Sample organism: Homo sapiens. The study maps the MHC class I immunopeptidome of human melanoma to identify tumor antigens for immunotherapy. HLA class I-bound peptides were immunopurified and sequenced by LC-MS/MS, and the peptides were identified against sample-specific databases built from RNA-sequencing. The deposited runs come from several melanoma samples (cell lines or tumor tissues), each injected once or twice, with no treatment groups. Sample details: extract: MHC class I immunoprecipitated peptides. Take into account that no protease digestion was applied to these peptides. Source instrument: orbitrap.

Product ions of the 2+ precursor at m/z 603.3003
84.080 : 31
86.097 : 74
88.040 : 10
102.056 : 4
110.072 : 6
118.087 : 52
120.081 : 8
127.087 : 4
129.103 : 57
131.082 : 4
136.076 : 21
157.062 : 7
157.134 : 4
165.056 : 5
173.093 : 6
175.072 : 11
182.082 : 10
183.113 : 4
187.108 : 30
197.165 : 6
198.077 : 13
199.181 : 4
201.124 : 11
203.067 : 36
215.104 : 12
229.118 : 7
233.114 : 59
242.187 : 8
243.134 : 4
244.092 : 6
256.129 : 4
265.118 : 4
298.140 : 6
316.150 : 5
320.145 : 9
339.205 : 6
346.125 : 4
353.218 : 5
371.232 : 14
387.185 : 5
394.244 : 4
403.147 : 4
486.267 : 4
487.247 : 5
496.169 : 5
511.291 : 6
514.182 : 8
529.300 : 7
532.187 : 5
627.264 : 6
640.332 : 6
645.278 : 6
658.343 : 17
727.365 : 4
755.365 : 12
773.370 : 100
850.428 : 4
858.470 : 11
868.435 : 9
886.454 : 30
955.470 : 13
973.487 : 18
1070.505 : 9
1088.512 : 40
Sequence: KLEGTEDLSDV
Probability: 99%
Mods: none | Formula: C50H84N12O22 | Monoisotopic mass: 1204.5823 Da | Mass error: +3.1 ppm | Backbone bonds with an ion: 8 of 10 | Protein: Condensin complex subunit 2 (NCAPH, Q15003) | Measured neutral mass: 1204.586 Da | Stretches of unproven order: K1-L2, G4-T5
Assigned peaks: 84.080 immonium K-NH3, 86.097 immonium L/I, 88.040 immonium D, 102.056 immonium E, 118.087 y1, 175.072 internal-SD-CO, 183.113 internal-LS-H2O, 201.124 internal-LS, 203.067 internal-SD, 215.104 y2-H2O, 229.118 internal-DL, 233.114 y2, 242.187 b2, 243.134 internal-LE, 298.140 internal-DLS-H2O, 316.150 internal-DLS, 320.145 y3, 346.125 internal-TED, 353.218 b3-H2O, 371.232 b3, 387.185 b7²⁺, 403.147 internal-GTED, 487.247 b9²⁺, 511.291 b5-H2O, 529.300 b5, 640.332 b6-H2O, 658.343 b6, 755.365 b7-H2O, 773.370 b7, 886.454 b8, 955.470 b9-H2O, 973.487 b9, 1070.505 b10-H2O, 1088.512 b10